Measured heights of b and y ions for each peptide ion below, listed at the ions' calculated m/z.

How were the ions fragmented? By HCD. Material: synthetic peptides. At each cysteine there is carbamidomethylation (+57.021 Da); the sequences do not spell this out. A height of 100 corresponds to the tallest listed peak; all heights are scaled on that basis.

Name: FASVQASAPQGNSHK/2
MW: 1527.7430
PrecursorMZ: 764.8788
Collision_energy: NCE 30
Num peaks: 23
147.113 3 y1
219.113 21 b2
284.172 4 y2
306.145 30 b3
371.204 3 y3
384.193 3 y7 2+
405.213 9 b4
533.272 4 b5
542.268 13 y5
562.776 11 y11 2+
604.309 9 b6
612.310 8 y12 2+
655.826 16 y13 2+
691.341 8 b7
691.345 8 y14 2+
762.378 3 b8
767.379 100 y7
838.417 41 y8
925.449 69 y9
996.486 72 y10
1124.544 42 y11
1223.613 2 y12
1310.645 5 y13

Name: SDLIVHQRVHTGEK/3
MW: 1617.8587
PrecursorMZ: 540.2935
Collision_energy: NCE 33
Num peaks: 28
147.113 9 y1
203.066 23 b2
276.155 2 y2
316.150 33 b3
333.177 7 y3
413.730 2 y7 2+
429.234 7 b4
434.225 13 y4
475.264 1 b8 2+
477.759 9 y8 2+
524.799 1 b9 2+
528.303 3 b5
546.289 57 y9 2+
571.283 5 y5
593.328 1 b10 2+
595.823 100 y10 2+
643.852 9 b11 2+
652.365 71 y11 2+
665.362 1 b6
670.352 2 y6
672.363 2 b12 2+
708.907 47 y12 2+
736.884 6 b13 2+
766.421 13 y13 2+
826.453 5 y7
954.512 8 y8
1091.570 4 y9
1190.639 1 y10

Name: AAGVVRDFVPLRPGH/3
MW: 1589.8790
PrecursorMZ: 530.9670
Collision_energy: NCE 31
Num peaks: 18
143.081 12 b2
156.077 100 y1
200.103 4 b3
213.098 6 y2
299.171 2 b4
310.151 3 y3
335.188 2 b7 2+
338.698 30 y6 2+
579.336 5 y5
646.865 11 y11 2+
669.368 5 b7
676.389 56 y6
696.399 3 y12 2+
718.412 6 b14 2+
724.910 45 y13 2+
760.428 16 y14 2+
816.436 21 b8
915.505 11 b9

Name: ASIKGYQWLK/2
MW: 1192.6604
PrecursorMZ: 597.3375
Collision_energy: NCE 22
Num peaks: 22
147.113 43 y1
159.076 4 b2
260.197 27 y2
272.160 6 b3
374.703 2 b7 2+
400.255 11 b4
446.276 9 y3
457.277 6 b5
461.761 41 y7 2+
467.743 12 b8 2+
518.303 53 y8 2+
524.285 8 b9 2+
561.819 26 y9 2+
574.335 7 y4
620.340 8 b6
737.398 11 y5
748.399 17 b7
794.420 100 y6
922.515 30 y7
934.478 26 b8
1035.599 5 y8
1047.562 29 b9

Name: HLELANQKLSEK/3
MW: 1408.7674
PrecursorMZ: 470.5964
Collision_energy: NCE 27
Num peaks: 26
147.113 53 y1
251.150 72 b2
276.155 8 y2
282.661 7 b5 2+
302.687 8 y5 2+
339.682 9 b6 2+
363.187 41 y3
366.716 8 y6 2+
380.193 27 b3
423.738 24 y7 2+
459.256 40 y8 2+
476.271 100 y4
493.277 69 b4
515.798 32 y9 2+
524.301 22 b9 2+
564.314 64 b5
580.320 78 y10 2+
604.366 58 y5
632.338 22 b11 2+
636.862 85 y11 2+
678.357 39 b6
732.425 22 y6
806.416 28 b7
846.468 20 y7
917.505 17 y8
1030.589 8 y9

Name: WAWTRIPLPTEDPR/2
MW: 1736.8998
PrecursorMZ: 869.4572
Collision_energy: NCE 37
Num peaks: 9
175.119 17 y1
258.124 3 b2
272.172 100 y2
701.352 5 b5
814.436 2 b6
924.479 3 y8
1024.573 2 b8
1351.716 3 b11
1466.743 20 b12

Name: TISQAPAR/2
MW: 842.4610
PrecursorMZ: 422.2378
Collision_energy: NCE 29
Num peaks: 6
175.119 11 y1
215.139 14 b2
343.209 13 y3
414.246 18 y4
542.305 8 y5
629.337 100 y6

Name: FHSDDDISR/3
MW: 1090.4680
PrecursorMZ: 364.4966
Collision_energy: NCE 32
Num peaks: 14
175.119 20 y1
188.121 2 y3 2+
244.100 1 b4 2+
262.151 100 y2
285.135 57 b2
301.614 1 b5 2+
360.662 1 y6 2+
372.167 7 b3
375.235 22 y3
487.194 8 b4
490.262 5 y4
602.221 8 b5
605.289 1 y5
717.247 10 b6

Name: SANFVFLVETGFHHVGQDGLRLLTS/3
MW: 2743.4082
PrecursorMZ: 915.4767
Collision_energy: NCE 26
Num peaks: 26
159.076 5 b2
273.119 24 b3
420.188 30 b4
519.256 16 b5
589.367 2 y5
666.325 6 b6
716.886 5 y13 2+
759.472 11 y7
779.409 5 b7
790.421 4 y14 2+
818.931 9 y15 2+
843.425 2 b15 2+
869.455 17 y16 2+
878.477 3 b8
933.977 28 y17 2+
983.511 41 y18 2+
1007.520 2 b9
1040.053 43 y19 2+
1059.579 11 y10
1108.567 2 b10
1113.587 100 y20 2+
1158.648 6 y11
1163.121 41 y21 2+
1236.655 12 y22 2+
1293.677 7 y23 2+
1295.707 5 y12

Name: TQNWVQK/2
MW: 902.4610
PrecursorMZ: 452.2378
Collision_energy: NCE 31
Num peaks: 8
147.113 59 y1
230.114 60 b2
275.171 23 y2
374.240 20 y3
560.319 22 y4
629.304 16 b5
674.362 100 y5
802.421 14 y6

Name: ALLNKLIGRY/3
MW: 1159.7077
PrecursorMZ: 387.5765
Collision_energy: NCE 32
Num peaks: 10
182.081 7 y1
185.128 12 b2
375.237 12 y6 2+
395.204 44 y3
432.259 10 y7 2+
488.801 8 y8 2+
508.288 100 y4
621.372 96 y5
749.467 37 y6
863.510 21 y7

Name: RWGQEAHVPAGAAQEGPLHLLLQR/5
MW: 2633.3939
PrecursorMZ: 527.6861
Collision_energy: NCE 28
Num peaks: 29
175.119 8 y1
303.178 3 y2
330.547 3 y8 3+
390.248 8 y6 2+
397.200 4 b11 3+
416.262 10 y3
433.207 19 b7 2+
435.254 5 y11 3+
458.933 4 y12 3+
482.741 30 b8 2+
495.316 10 y8 2+
501.619 10 y14 3+
523.827 50 y9 2+
528.268 31 b4
529.346 15 y4
531.267 6 b9 2+
566.786 9 b10 2+
588.348 42 y10 2+
595.297 50 b11 2+
630.815 100 b12 2+
636.359 6 y18 3+
642.430 9 y5
652.378 15 y11 2+
666.334 35 b13 2+
687.896 6 y12 2+
730.363 5 b14 2+
779.489 7 y6
865.406 7 b7
964.475 23 b8

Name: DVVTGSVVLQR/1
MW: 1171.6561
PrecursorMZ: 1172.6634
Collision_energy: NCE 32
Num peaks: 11
175.119 45 y1
314.171 16 b3
415.219 9 b4
416.262 15 y3
515.330 16 y4
559.272 17 b6
658.341 18 b7
757.409 14 b8
758.452 10 y7
958.568 9 y9
1057.636 100 y10

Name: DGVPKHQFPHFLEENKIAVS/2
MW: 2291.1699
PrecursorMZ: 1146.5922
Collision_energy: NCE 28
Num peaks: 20
272.124 3 b3
517.334 5 y5
631.377 5 y6
760.420 2 y7
762.389 9 b7
766.886 3 b13 2+
831.407 3 b14 2+
888.429 4 b15 2+
898.460 6 y15 2+
909.458 24 b8
952.476 41 b16 2+
1002.547 4 y9
1009.018 54 b17 2+
1011.034 48 y17 2+
1044.537 56 b18 2+
1089.079 29 y19 2+
1094.071 100 b19 2+
1290.638 4 b11
1383.727 7 y12
1530.795 3 y13